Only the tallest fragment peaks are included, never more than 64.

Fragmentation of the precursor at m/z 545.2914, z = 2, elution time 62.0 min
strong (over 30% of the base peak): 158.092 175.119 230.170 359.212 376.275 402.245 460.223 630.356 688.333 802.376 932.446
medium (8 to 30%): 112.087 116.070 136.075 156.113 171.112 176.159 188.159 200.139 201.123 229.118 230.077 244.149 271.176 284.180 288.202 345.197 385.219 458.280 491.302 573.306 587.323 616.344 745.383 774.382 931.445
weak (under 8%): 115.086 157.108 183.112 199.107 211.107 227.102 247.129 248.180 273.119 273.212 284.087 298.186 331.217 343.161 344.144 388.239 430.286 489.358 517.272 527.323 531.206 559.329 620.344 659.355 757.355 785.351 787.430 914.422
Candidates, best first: {"(+229.16)-DDLDNIR": "very high, 99%"}
Molecular formula: C42[13C]4H77N12[15N]O17; Mass error: +1.6 ppm; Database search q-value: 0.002; From protein: Integrin beta-5 (ITGB5, P18084); Species: Homo sapiens; Order not shown by the fragments: none
Annotation:
- imm(R-NH3), 112.087
- y1-H2O, 157.108
- y1-NH3, 158.092
- y1, 175.119
- internal DL-CO, 201.123
- internal DL, 229.118
- internal DN, 230.077
- cleaved tag, 230.170
- y2-NH3, 271.176
- y2, 288.202
- internal LDN, 343.161
- internal DLD, 344.144
- b1, 345.197
- y3-NH3, 385.219
- y3, 402.245
- b2, 460.223
- y4, 517.272
- b3, 573.306
- y5, 630.356
- b4, 688.333
- y6, 745.383
- a5, 774.382
- b5-NH3, 785.351
- b5, 802.376

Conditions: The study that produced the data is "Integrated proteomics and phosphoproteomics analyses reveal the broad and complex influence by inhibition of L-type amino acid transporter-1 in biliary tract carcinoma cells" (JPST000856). organism=Homo sapiens. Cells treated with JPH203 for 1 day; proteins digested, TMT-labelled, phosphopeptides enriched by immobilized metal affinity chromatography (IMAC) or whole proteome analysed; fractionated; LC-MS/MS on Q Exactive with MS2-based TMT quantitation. Sample details: strain: KKU-100; material: biliary tract cancer cells; extract: whole proteome. Peptides were produced with trypsin as the protease. The experiment used Q Exactive as its mass spectrometer.